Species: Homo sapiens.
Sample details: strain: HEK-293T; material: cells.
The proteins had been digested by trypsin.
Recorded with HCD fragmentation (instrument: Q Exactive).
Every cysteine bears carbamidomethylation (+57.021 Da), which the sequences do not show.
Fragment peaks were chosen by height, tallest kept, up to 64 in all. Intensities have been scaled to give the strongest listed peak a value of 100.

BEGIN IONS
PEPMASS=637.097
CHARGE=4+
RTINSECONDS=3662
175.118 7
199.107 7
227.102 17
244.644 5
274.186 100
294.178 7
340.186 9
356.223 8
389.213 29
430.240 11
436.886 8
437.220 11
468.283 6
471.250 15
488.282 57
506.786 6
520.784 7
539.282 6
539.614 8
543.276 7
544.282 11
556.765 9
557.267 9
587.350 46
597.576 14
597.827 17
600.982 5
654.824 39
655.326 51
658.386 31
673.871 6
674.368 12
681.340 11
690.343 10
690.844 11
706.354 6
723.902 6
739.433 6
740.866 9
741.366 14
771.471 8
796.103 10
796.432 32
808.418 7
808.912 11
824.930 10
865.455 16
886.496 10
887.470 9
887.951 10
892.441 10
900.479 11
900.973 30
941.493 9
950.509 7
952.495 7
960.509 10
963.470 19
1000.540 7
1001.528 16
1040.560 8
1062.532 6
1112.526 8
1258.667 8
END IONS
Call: SAPELKTGISDVFAKN[+0.9840]DLAVVDVR - 0.95
Mods: deamidation on N16
Formula: C112H185N29O38
Monoisotopic mass: 2544.3435 Da
Explained intensity: 55%
Bond coverage: 14 of 23
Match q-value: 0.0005
Protein: Nucleolin (NCL, P19338)
Measured neutral mass: 2544.359 Da
Explained peaks:
175.12,y1
199.11,internal PE-CO
227.10,internal PE
244.64,y4^2
274.19,y2
294.18,y5^2
340.19,internal PEL
389.21,y3
468.28,internal PELK
471.25,y4-NH3
488.28,y4
587.35,y5
597.58,y22^4
597.83,y22^4 iso1
658.39,y6
674.37,y12^2
723.90,y13^2
771.47,y7
796.43,y22^3
824.93,y15^2
886.50,y8
887.95,b17^2
900.97,y17-H2O^2
960.51,y18^2
1001.53,y9